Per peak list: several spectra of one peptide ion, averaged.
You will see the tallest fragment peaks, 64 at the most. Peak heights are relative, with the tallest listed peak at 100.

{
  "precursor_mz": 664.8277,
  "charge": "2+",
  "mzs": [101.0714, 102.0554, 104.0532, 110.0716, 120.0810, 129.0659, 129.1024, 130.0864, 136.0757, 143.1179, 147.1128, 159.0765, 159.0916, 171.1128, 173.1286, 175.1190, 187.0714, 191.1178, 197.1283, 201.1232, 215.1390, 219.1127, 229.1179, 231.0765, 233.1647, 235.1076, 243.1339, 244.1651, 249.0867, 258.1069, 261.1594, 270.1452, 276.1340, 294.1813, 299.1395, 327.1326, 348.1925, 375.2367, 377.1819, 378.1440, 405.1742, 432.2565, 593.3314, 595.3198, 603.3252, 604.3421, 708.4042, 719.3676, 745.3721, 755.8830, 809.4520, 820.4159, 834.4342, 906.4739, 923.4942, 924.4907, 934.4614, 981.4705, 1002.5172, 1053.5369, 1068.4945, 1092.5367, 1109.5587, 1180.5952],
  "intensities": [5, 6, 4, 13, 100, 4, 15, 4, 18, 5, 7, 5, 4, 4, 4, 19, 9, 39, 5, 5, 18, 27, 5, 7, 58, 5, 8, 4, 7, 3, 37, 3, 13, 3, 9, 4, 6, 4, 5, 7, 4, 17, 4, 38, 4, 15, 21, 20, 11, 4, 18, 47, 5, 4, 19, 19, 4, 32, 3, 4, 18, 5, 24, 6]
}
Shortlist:
1. FAGEN[Deamidated]TIYGSIR (confidence 0.99)
Intensity explained: 46% | Source protein: Sulfite reductase [NADPH] hemoprotein beta-component (cysI, P17846) | Residues: 102-113 | Species: Escherichia coli | Order not fixed by the main ion series: F1-A2, S10-I11
Peak assignments: 101.07 = int AG-28, 102.06 = imm E, 120.08 = imm F, 129.07 = int AG, 136.08 = imm Y, 159.08 = int GE-28, 173.13 = int SI-28, 175.12 = y1, 187.07 = int GE, 191.12 = a2, 197.13 = int TI-18, 201.12 = int SI, 215.14 = int TI, 219.11 = b2, 258.11 = int AGE, 276.13 = b3, 375.24 = y3, 377.18 = a4, 405.17 = b4, 432.26 = y4, 595.32 = y5, 708.40 = y6, 809.45 = y7, 906.47 = y8-18, 1092.54 = y10-18

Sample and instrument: Sample origin: Escherichia coli. MS/MS fragmentation: HCD.